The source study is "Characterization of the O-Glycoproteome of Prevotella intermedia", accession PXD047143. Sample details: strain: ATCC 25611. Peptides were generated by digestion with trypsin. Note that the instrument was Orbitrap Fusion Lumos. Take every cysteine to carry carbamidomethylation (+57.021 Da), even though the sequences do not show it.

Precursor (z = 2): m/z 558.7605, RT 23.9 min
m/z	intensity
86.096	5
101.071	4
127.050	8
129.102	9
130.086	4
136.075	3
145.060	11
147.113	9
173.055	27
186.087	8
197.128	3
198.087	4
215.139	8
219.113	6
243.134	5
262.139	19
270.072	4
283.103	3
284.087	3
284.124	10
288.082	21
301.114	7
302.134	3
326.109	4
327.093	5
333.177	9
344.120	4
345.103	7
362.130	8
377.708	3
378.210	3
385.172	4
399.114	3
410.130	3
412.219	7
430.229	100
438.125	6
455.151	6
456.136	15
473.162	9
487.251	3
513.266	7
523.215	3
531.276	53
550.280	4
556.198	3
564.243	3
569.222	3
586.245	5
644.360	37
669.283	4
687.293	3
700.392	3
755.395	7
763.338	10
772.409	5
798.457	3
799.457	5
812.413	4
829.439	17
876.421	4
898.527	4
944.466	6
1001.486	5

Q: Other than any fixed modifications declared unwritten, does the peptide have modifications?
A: Yes. To report: deamidation on N1.

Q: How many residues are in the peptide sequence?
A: 11 residues.

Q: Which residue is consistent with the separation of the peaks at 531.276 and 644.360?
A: Measured gap 113.084 versus residue mass 113.084: a match to leucine or isoleucine (L/I).

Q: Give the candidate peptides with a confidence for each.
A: N[Deamidated]GDGQITPADK
Assignment confidence: 99%

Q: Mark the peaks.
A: 430.23 [y4], 531.28 [y5], 644.36 [y6], 173.06 [b2], 288.08 [b3], 262.14 [y2], 829.44 [y8], 456.14 [b5-NH3], 145.06 [a2], 284.12 [internal-PAD], 129.10 [y1-H2O], 333.18 [y3], 473.16 [b5], 147.11 [y1], 215.14 [internal-IT], 186.09 [internal-GQ], 345.10 [b4], 513.27 [y5-H2O], 755.40 [y7-NH3], 301.11 [internal-DGQ], 412.22 [y4-H2O], 944.47 [y9], 455.15 [b5-H2O], 1001.49 [y10], 586.25 [b6], 86.10 [immonium L/I], 327.09 [b4-H2O], 812.41 [y8-NH3], 669.28 [b7-H2O], 101.07 [immonium Q], 385.17 [internal-TPAD], 130.09 [y1-NH3], 270.07 [b3-H2O], 687.29 [b7], 377.71 [y7-H2O(2+)], 569.22 [b6-NH3], 197.13 [internal-IT-H2O]